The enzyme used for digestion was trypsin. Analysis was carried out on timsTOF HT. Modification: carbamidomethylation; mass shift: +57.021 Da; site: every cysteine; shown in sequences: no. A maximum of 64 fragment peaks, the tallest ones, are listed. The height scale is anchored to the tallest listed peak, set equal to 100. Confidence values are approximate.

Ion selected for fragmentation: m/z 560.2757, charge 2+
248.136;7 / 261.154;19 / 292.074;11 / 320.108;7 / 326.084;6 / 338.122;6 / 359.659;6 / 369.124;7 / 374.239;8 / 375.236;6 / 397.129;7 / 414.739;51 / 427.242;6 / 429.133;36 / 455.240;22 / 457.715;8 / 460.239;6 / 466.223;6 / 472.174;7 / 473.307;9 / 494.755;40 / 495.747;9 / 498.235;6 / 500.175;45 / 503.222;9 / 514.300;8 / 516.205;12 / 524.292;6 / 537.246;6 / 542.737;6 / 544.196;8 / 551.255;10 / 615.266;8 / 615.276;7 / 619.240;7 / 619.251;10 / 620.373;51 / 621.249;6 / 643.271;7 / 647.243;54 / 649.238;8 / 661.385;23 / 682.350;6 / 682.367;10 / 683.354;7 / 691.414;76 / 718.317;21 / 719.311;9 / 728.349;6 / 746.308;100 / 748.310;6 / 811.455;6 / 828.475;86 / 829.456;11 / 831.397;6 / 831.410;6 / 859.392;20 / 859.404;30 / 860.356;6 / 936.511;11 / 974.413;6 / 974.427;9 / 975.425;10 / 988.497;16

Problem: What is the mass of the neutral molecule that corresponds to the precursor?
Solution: 1118.537 Da. Working: subtract the proton mass 1.00728 from the m/z, then multiply by 2.

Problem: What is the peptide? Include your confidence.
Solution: MCHAFVLNK
Confidence: 0.99
Other contenders: none

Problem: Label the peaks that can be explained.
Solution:
261.154 → y2
292.074 → b2
374.239 → y3
414.739 → y7^2
429.133 → b3
455.240 → internal HAFV
473.307 → y4
494.755 → y8^2
500.175 → b4
516.205 → internal CHAF
619.251 → a5
620.373 → y5
647.243 → b5
691.414 → y6
718.317 → a6
746.308 → b6
811.455 → y7-NH3
828.475 → y7
831.397 → a7
859.392 → b7
988.497 → y8

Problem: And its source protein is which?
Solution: GTPase (NEF87_004676, A0ABY6I0P9), residues 268 to 276.